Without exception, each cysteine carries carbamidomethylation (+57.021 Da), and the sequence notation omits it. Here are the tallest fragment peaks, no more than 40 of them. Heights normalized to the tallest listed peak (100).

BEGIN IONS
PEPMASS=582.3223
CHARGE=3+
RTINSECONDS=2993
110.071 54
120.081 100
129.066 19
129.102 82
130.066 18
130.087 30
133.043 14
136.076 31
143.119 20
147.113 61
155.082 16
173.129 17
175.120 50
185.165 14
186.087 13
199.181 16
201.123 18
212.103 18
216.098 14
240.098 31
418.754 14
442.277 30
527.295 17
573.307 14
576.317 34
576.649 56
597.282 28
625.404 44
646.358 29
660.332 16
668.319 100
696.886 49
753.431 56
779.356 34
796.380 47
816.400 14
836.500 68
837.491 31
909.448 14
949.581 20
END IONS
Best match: LLRLEPNLQAQMYR - 0.90
Modified residues: none; Theoretical neutral mass: 1743.9454 Da; Mass error: -0.2 ppm; Share of listed intensity explained: 41%; Cleavages seen: 6 of 13; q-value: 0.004; Peptide ends: one end was not made by the enzyme
Ion assignments: {"136.076": "Y immonium", "175.120": "y1", "199.181": "a2", "212.103": "PN internal", "418.754": "b7²⁺", "576.317": "precursor-H2O³⁺", "576.649": "precursor-NH3³⁺", "597.282": "y4", "625.404": "b5", "668.319": "y5", "779.356": "y6-NH3", "796.380": "y6", "836.500": "b7", "949.581": "b8"}

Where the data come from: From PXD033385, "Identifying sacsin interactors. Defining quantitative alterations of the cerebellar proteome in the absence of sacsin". Species listed for the study: Homo sapiens and Mus musculus. Conditions of this sample: strain: C57BL/6; material: cerebellum; genotype: wild type; extract: whole tissue lysate (8 M urea); method: Orbitrap Exploris 480. Proteins were cut into peptides with trypsin. Which fragmentation method? HCD.